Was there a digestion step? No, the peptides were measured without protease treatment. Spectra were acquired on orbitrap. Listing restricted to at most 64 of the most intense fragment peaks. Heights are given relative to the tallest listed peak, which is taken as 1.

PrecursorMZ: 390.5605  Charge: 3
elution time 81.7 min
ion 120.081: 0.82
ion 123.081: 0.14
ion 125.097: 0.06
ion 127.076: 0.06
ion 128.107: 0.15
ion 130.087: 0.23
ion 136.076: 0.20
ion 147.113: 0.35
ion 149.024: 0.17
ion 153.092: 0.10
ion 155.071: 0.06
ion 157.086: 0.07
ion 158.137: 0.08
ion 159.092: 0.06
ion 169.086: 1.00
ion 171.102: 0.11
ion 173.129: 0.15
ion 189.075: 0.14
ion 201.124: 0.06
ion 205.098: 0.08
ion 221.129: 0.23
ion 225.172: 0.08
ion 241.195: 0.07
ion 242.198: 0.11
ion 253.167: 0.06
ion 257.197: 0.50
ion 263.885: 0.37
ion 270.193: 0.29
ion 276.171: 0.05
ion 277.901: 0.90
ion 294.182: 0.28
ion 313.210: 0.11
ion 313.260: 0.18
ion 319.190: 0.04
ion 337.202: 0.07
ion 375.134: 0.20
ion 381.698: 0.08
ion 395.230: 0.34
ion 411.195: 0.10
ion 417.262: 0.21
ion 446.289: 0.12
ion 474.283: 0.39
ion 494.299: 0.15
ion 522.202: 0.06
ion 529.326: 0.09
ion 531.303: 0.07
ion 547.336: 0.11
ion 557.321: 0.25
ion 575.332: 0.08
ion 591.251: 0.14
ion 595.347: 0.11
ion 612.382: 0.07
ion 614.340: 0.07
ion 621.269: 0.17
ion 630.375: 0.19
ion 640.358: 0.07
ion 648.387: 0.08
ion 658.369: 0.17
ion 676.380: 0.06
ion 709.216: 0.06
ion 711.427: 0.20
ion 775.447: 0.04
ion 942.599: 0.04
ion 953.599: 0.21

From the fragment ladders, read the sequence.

Precursor m/z 390.5605, charge 3+, neutral mass 1168.660 Da.

The y series goes from the C-terminus, and its starting value is water plus a proton (19.018):
y1 147.113: +128.095 = K
y2 294.182: +147.069 = F
y3 395.230: +101.048 = T
y4 494.299: +99.069 = V
y5 595.347: +101.048 = T
Delta (MH+ - last y): 574.32 = a gap of unknown composition

b ladder, read from the N-terminal end, beginning with a proton (1.007):
b2 270.193: +269.186 = a mass that would fit L/I + R
b3 417.262: +147.069 = F
b4 474.283: +57.021 = G
b5 575.332: +101.049 = T
b6 676.380: +101.048 = T
b7 775.447: +99.067 = V
From the last b ion to the whole peptide (MH+, less water): 376.21 = a gap of unknown composition

Together the steps give [gap 269.186]FGTTVTFK, with each open stretch written as its mass.

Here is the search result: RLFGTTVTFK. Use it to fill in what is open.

- RL: calculated 269.185, observed 269.186
The whole peptide comes to 1168.660 Da, against 1168.660 measured.

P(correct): 99%
Identified fragments:
147.113 → y1
294.182 → y2
395.230 → y3
494.299 → y4
595.347 → y5
270.193 → b2
417.262 → b3
474.283 → b4
575.332 → b5
676.380 → b6
775.447 → b7
130.087 → y1-NH3
276.171 → y2-H2O
253.167 → b2-NH3
557.321 → b5-H2O
658.369 → b6-H2O
242.198 → a2
446.289 → a4
547.336 → a5
648.387 → a6
120.081 → immonium F